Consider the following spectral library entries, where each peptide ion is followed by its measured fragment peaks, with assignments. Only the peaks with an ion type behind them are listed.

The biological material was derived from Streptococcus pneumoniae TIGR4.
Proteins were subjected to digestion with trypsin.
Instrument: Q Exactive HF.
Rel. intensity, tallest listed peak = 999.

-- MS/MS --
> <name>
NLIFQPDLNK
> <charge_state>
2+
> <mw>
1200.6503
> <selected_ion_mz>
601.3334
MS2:
84.081,32 Imm-K-NH3
86.097,438 Imm-L/I
88.040,61 Imm-D
101.071,47 Imm-Q
120.081,112 Imm-F
129.102,87 y1-H2O
147.113,55 y1
200.139,999 a2
213.086,105 internal-PD
226.117,45 internal-QP
228.138,532 b2
261.157,156 y2
276.134,110 internal-FQ
323.206,41 b3-H2O
324.195,25 b3-NH3
326.171,93 internal-PDL
341.219,262 b3
374.240,154 y3
440.216,83 internal-PDLN
489.258,29 y4
568.303,64 y5-H2O
569.297,75 y5-NH3
586.321,622 y5
696.365,53 b6-NH3
697.362,126 y6-NH3
714.382,31 y6
861.453,122 y7
974.532,56 y8
Probability: 0.99

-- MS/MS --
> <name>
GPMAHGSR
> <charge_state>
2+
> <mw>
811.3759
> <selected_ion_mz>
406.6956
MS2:
70.066,852 Imm-P
104.053,381 Imm-M
110.071,218 Imm-H
112.088,93 Imm-R-NH3
127.087,990 a2
155.082,999 b2
158.093,89 y1-NH3
175.118,332 y1
195.086,94 internal-HG
209.101,187 internal-AH
228.619,259 y4^2
258.124,119 a3
264.138,114 y5^2
268.109,198 b3-H2O
286.124,166 b3
319.170,510 y3
456.234,509 y4
527.263,426 y5
Probability: 0.99